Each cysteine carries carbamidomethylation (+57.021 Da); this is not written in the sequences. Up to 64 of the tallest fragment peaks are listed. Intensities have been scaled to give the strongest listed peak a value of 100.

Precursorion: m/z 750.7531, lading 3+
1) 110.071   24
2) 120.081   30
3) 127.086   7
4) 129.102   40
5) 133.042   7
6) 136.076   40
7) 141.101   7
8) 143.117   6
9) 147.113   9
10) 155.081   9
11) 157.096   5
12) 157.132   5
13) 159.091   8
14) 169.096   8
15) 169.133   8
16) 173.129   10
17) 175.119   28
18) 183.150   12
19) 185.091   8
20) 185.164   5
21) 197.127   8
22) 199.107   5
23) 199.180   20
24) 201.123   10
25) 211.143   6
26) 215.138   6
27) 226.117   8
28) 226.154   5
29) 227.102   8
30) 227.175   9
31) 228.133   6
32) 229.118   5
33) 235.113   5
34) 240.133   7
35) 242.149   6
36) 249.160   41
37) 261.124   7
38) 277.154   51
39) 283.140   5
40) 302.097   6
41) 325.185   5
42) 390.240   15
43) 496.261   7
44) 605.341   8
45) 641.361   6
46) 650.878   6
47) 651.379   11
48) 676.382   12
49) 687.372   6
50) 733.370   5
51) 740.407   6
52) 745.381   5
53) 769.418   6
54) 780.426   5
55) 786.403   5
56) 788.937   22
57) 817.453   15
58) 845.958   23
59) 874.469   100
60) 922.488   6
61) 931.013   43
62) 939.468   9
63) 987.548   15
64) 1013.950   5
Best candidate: YLLLGGGPGAAAGGAGGRGPGLIAAR
Estimated probability: 0.90
Competing matches: none
Modified residues: none
Formula: C99H164N32O28
Monoisotopic mass: 2249.2393 Da
Precursor mass error: -0.8 ppm
Explained intensity: 59%
Cleavages seen: 10 of 25
Fragment matches: 127.086 is internal-GP-CO, 136.076 is imm Y, 155.081 is internal-GP, 175.119 is y1, 199.180 is internal-LL-CO, 226.117 is internal-PGA, 227.175 is internal-LL, 228.133 is internal-LGG, 249.160 is a2, 277.154 is b2, 283.140 is internal-GPGA, 325.185 is internal-GPGL, 390.240 is b3, 605.341 is y14²⁺, 676.382 is y16²⁺, 740.407 is y18²⁺, 780.426 is y19-NH3²⁺, 788.937 is y19²⁺, 817.453 is y20²⁺, 845.958 is y21²⁺, 874.469 is y22²⁺, 922.488 is y23-NH3²⁺, 931.013 is y23²⁺, 987.548 is y24²⁺

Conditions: Sample details: run type: standard. Which fragmentation method? HCD. No biological sample was used; the peptides were synthesised.